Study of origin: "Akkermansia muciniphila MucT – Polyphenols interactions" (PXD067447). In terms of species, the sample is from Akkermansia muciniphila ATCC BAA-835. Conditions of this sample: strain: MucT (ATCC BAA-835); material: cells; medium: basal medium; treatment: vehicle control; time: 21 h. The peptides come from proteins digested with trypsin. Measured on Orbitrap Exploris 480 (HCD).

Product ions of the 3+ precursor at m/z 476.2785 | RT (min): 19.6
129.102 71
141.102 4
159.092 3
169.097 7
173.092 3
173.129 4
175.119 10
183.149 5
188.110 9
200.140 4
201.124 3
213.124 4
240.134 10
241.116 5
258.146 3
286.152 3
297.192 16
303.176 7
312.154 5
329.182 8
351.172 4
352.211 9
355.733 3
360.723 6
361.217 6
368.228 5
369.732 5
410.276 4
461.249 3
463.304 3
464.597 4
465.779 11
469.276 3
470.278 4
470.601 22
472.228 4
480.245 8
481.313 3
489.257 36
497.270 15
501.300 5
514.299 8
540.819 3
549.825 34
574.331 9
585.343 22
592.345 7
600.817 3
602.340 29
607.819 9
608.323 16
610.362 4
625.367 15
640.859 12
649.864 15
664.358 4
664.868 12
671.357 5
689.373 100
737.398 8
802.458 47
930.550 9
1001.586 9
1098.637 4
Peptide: KEAPAKLSLWQR (confident)
Modified residues: none
Intensity explained: 72%
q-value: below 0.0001
Protein match: RNP-1 like RNA-binding protein (Amuc_0967, B2UQR4)
Position in protein: 41-52
Peaks accounted for:
129.102 71 unknown
141.102 4 internal-AP-28
159.092 3 immonium W
169.097 7 internal-AP
173.092 3 unknown
173.129 4 internal-LS-28
175.119 10 y(1)
183.149 5 unknown
188.110 9 unknown
200.140 4 internal-AK
201.124 3 internal-LS
213.124 4 unknown
240.134 10 b(2)-18
241.116 5 b(2)-17
258.146 3 b(2)
286.152 3 y(2)-17
297.192 16 internal-PAK
303.176 7 y(2)
312.154 5 b(3)-17
329.182 8 b(3)
351.172 4 unknown
352.211 9 unknown
355.733 3 unknown
360.723 6 b(7)-18^2
361.217 6 b(7)-17^2
368.228 5 internal-APAK
369.732 5 b(7)^2
410.276 4 internal-PAKL
461.249 3 unknown
463.304 3 unknown
464.597 4 unknown
465.779 11 y(7)^2
469.276 3 a(5)
470.278 4 precursor-18^3
470.601 22 precursor-17^3
472.228 4 y(3)-17
480.245 8 b(5)-17
481.313 3 unknown
489.257 36 y(3)
497.270 15 b(5)
501.300 5 y(8)^2
514.299 8 unknown
540.819 3 y(9)-18^2
549.825 34 y(9)^2
574.331 9 unknown
585.343 22 y(10)^2
592.345 7 unknown
600.817 3 unknown
602.340 29 y(4)
607.819 9 unknown
608.323 16 unknown
610.362 4 unknown
625.367 15 b(6)
640.859 12 y(11)-18^2
649.864 15 y(11)^2
664.358 4 unknown
664.868 12 unknown
671.357 5 y(5)-18
689.373 100 y(5)
737.398 8 unknown
802.458 47 y(6)
930.550 9 y(7)
1001.586 9 y(8)
1098.637 4 y(9)